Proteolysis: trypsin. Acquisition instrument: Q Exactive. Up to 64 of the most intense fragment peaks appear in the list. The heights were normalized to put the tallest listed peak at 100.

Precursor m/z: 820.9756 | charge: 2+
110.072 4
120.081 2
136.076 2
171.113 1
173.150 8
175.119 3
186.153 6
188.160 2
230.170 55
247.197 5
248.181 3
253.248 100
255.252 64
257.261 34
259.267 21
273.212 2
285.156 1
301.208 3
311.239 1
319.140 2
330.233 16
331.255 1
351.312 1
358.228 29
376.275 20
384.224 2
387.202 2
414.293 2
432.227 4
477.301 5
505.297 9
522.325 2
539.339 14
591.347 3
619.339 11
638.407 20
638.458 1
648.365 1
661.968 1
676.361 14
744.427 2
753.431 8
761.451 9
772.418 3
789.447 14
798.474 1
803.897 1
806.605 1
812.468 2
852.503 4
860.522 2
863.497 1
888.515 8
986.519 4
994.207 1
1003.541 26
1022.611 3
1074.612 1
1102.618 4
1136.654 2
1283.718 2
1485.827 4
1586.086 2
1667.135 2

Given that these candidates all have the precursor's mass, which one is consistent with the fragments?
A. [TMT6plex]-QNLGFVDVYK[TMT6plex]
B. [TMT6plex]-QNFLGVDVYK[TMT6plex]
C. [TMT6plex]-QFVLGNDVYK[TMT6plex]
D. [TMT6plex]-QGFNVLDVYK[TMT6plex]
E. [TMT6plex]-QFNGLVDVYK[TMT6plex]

(E)

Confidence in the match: almost certain
Peaks accounted for:
- imm F, 120.08
- imm Y, 136.08
- cleaved tag, 230.17
- internal NGL, 285.16
- internal FNG, 319.14
- a1, 330.23
- b1, 358.23
- y1, 376.28
- internal NGLV, 384.22
- internal FNGL, 432.23
- a2, 477.30
- b2, 505.30
- y2, 539.34
- a3, 591.35
- b3, 619.34
- y3, 638.41
- a4, 648.37
- b4, 676.36
- y4, 753.43
- a5, 761.45
- b5-NH3, 772.42
- b5, 789.45
- prec-NH3++, 812.47
- y5, 852.50
- a6, 860.52
- b6, 888.52
- b7-NH3, 986.52
- b7, 1003.54
- y7, 1022.61
- a8, 1074.61
- b8, 1102.62
- y8, 1136.65
- y9, 1283.72